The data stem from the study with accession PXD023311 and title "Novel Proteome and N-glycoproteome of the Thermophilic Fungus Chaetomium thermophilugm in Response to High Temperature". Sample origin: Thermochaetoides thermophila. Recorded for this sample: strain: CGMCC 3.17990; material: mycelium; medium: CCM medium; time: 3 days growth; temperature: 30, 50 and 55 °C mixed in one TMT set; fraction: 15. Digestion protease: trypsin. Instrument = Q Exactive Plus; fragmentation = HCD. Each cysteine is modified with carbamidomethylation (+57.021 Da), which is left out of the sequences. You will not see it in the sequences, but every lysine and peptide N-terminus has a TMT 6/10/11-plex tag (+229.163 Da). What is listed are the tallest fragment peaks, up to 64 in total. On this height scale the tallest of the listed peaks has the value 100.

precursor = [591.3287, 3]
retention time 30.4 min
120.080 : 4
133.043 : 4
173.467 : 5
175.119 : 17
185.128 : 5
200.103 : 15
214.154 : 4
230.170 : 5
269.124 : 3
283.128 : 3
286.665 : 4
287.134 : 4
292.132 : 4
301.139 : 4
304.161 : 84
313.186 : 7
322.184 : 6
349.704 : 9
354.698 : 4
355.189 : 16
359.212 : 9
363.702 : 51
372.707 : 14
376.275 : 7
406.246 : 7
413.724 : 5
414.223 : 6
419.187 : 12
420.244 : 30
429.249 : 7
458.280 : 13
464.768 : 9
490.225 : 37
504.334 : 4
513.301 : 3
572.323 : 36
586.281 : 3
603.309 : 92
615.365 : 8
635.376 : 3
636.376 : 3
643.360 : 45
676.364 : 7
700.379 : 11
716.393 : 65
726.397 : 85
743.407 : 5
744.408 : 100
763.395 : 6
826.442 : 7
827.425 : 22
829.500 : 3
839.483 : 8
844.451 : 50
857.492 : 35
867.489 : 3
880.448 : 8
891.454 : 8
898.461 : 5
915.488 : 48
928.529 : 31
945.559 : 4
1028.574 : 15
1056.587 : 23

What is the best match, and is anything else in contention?
EVNATLAQILADER [near certain, 99%]

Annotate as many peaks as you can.
y_1+ (175.12) | y_2+ (304.16) | y_3+ (419.19) | y_4+ (490.23) | y_5+ (603.31) | y_6+ (716.39) | y_7+ (844.45) | y_8+ (915.49) | y_9+ (1028.57) | b_1+ (359.21) | b_2+ (458.28) | b_3+ (572.32) | b_4+ (643.36) | b_5+ (744.41) | b_6+ (857.49) | b_7+ (928.53) | b_8+ (1056.59) | y_2-NH3+ (287.13) | y_5-NH3+ (586.28) | y_7-H2O+ (826.44) | y_7-NH3+ (827.43) | y_7-H2O++ (413.72) | y_8-NH3+ (898.46) | b_5-H2O+ (726.40) | b_6-H2O+ (839.48) | a_4+ (615.37) | a_6+ (829.50) | LA internal (185.13) | AQ internal (200.10) | LAQ internal (313.19) | tag ion (230.17)